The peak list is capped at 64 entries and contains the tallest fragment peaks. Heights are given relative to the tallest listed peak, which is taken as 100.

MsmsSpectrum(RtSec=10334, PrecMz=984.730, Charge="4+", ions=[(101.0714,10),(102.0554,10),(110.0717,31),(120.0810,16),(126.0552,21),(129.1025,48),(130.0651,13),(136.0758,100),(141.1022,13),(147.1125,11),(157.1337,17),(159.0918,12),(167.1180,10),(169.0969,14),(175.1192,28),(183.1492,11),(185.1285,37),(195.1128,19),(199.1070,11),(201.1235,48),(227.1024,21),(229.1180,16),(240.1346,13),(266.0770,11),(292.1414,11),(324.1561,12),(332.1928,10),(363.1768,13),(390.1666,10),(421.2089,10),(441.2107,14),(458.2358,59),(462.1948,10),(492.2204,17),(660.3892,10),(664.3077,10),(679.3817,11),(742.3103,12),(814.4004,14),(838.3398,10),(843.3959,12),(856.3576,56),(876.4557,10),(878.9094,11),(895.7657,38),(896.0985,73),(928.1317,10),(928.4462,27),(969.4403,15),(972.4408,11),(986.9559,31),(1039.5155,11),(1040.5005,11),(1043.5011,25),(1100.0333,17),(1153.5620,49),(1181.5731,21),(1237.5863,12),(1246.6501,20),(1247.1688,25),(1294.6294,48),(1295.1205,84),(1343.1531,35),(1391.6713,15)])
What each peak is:
y1+	175.1192
y4+	458.2358
y7+	843.3959
y8+	972.4408
y13++	814.4004
y14++	878.9094
y16++	986.9559
y17++	1043.5011
y18++	1100.0333
y19++	1181.5731
y21++	1294.6294
y22++	1343.1531
y22+++	895.7657
y23++	1391.6713
y23+++	928.1317
b2+	185.1285
b7+	660.3892
b9+	876.4557
b10+	1039.5155
b11+	1153.5620
y4-NH3+	441.2107
y20-NH3++	1237.5863
b2-H2O+	167.1180
a2+	157.1337
int(PP)	195.1128
int(PE-CO)	199.1070
int(LS)	201.1235
int(PE)	227.1024
int(PGH)	292.1414
int(PPE)	324.1561
int(PGHA)	363.1768
int(PEY)	390.1666
int(PPPE)	421.2089
int(PGHAE)	492.2204
immonium Q	101.0714
immonium E	102.0554
immonium H	110.0717
immonium Y	136.0758
immonium W	159.0918
y22+++ iso1	896.0985
y21++ iso1	1295.1205
Interpretation: LALPGHAESYNPPPEYLLSEEERLAWEQQEPGER with an M+1 precursor
Confidence: fairly high
Elemental formula: C175H260N46O58
Calculated mass: 3933.8810 Da
Intensity explained: 72%
Cleavages seen: 17 of 33
From protein: Ribosome biogenesis protein BOP1 (BOP1, Q14137)
Location: 305-338
Organism: Homo sapiens
Neutral mass: 3934.891 Da (M+1 peak)
Stretches of unproven order: L1-A2, L3-A7, E8-S9, P14-E15, S19-E20, E22-W26, Q28-E30, P31-E33

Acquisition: Species sampled: Homo sapiens. The study maps proteome changes in primary human peripheral blood mononuclear cells after inflammatory stimulation and after treatment of activated cells with the glucocorticoid dexamethasone. This dataset holds the nuclear protein fraction of stimulated, dexamethasone-treated cells from three donors, each split into four fractions and measured twice. Experimental condition: material: peripheral blood mononuclear cells; treatment: inflammatory stimulation plus dexamethasone; extract: nuclear proteins; method: Q Exactive LC-MS/MS. The sample was digested using trypsin. Fragmentation mode: HCD.